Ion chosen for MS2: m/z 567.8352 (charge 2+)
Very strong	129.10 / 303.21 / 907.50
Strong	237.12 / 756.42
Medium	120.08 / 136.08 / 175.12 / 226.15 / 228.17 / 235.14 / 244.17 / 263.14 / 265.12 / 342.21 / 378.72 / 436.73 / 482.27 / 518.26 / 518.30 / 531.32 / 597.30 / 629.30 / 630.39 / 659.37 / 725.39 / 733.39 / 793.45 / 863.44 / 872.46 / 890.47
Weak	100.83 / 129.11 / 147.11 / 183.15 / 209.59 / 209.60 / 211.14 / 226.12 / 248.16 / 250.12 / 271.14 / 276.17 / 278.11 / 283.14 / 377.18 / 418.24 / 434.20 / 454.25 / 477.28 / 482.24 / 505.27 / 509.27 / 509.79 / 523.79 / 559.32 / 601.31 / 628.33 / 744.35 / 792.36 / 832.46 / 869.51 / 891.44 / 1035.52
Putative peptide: VKNYVIDKR (confident)
Chemical formula: C51H87N15O14
Precursor error: +0.1 ppm
Explained intensity: 49%
Backbone bonds with an ion: 8 of 8
Protein's organism: Homo sapiens
Matched peaks: 175.12 (y1), 303.21 (y2), 418.24 (y3), 531.32 (y4), 630.39 (y5), 793.45 (y6), 907.50 (y7), 454.25 (y7^2+), 518.30 (y8^2+), 228.17 (b2), 342.21 (b3), 505.27 (b4), 832.46 (b7), 890.47 (y7-17), 509.79 (y8-17^2+), 211.14 (b2-17), 477.28 (a4), 559.32 (prec-17^2+), 235.14 (int(YV-28)), 250.12 (int(NY-28)), 263.14 (int(YV)), 278.11 (int(NY)), 377.18 (int(NYV)), 136.08 (imm(Y))

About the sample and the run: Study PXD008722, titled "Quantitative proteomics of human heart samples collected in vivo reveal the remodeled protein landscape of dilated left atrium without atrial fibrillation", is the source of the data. Species of origin: Homo sapiens. Conditions of this sample: material: right atrium biopsy; clinical group: mitral valve regurgitation; fraction: 12. The digestion used trypsin. Run on Q Exactive, fragmented with HCD.